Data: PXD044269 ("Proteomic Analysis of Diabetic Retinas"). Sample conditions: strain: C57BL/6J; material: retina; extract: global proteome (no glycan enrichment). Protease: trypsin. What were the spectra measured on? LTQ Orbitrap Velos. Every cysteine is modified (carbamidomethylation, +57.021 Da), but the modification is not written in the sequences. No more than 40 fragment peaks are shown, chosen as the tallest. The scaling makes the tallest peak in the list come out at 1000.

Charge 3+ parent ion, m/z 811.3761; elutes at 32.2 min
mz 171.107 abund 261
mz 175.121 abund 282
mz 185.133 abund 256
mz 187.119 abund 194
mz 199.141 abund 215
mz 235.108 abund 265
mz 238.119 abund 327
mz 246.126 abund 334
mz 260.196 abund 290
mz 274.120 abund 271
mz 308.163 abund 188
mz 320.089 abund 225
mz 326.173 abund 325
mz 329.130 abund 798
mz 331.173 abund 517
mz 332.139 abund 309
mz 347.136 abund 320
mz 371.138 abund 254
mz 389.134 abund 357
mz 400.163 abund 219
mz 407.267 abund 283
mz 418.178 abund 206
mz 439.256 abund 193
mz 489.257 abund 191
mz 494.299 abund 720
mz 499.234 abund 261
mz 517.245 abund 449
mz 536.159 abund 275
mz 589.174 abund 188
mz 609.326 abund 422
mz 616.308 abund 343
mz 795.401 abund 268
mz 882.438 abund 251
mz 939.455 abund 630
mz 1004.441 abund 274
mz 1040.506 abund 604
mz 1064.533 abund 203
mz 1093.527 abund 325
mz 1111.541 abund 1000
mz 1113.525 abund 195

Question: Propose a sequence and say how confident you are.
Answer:
* VSCLGVTDDGM[Oxidation]AVATGSWDSFLK - 0.99

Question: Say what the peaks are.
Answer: SF internal at 235.11, CL-CO internal at 246.13, y2 at 260.20, CL internal at 274.12, DGM[Oxidation] internal at 320.09, b3-H2O at 329.13, b3 at 347.14, y3 at 407.27, SCLG internal at 418.18, y4 at 494.30, b5-H2O at 499.23, b5 at 517.25, y5 at 609.33, b6 at 616.31, y6 at 795.40, y7 at 882.44, y8 at 939.46, b10 at 1004.44, y9 at 1040.51, y10-H2O at 1093.53, y10 at 1111.54

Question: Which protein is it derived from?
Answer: Guanine nucleotide-binding protein G(I)/G(S)/G(T) subunit beta-2 (Gnb2, P62880), residues 315 to 337 (shared; other genes: 1).